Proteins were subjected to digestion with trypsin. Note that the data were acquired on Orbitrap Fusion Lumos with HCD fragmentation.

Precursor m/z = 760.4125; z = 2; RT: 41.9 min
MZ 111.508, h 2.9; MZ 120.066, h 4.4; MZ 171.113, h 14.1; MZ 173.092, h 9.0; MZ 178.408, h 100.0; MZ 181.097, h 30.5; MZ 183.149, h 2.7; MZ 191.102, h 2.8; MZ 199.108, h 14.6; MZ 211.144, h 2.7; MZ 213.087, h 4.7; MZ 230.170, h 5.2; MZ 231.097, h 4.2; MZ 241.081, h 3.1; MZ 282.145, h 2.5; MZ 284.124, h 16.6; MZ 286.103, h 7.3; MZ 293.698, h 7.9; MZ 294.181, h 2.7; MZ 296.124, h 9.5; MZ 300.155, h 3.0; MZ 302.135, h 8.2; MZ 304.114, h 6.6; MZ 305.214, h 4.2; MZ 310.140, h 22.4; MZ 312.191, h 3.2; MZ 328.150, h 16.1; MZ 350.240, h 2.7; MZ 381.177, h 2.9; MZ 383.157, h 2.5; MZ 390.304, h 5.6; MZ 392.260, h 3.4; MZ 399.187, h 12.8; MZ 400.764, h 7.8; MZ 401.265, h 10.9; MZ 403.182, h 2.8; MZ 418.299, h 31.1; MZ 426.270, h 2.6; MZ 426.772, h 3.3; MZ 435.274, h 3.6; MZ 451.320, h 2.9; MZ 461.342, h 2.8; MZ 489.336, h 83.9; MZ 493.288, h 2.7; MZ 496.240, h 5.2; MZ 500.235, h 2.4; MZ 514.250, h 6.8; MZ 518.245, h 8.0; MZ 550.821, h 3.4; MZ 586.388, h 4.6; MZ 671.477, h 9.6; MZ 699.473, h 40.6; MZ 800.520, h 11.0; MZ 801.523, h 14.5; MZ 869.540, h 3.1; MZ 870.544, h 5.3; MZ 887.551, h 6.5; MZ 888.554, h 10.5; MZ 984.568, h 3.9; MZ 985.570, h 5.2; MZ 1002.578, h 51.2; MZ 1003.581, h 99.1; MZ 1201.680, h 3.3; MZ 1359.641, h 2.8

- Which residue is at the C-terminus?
  T = threonine.

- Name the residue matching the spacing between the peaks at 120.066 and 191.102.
  It works out to 71.036, which fits alanine (A) (residue mass 71.037).

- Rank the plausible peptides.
  (+304.21)-LAPITSDPTEAT
Confidence in the match: 99%

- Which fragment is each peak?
  120.066 = y1, 191.102 = y2, 518.245 = y5, 418.299 = b1, 489.336 = b2, 586.388 = b3, 699.473 = b4, 800.520 = b5, 887.551 = b6, 1002.578 = b7, 173.092 = y2-H2O, 302.135 = y3-H2O, 403.182 = y4-H2O, 500.235 = y5-H2O, 869.540 = b6-H2O, 984.568 = b7-H2O, 390.304 = a1, 461.342 = a2, 671.477 = a4, 286.103 = TSD-H2O internal, 294.181 = PIT-H2O internal, 304.114 = TSD internal, 310.140 = PTE-H2O internal, 312.191 = PIT internal, 328.150 = PTE internal, 399.187 = PTEA internal, 514.250 = PITSD internal, 305.214 = whole tag

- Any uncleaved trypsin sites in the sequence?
  Zero.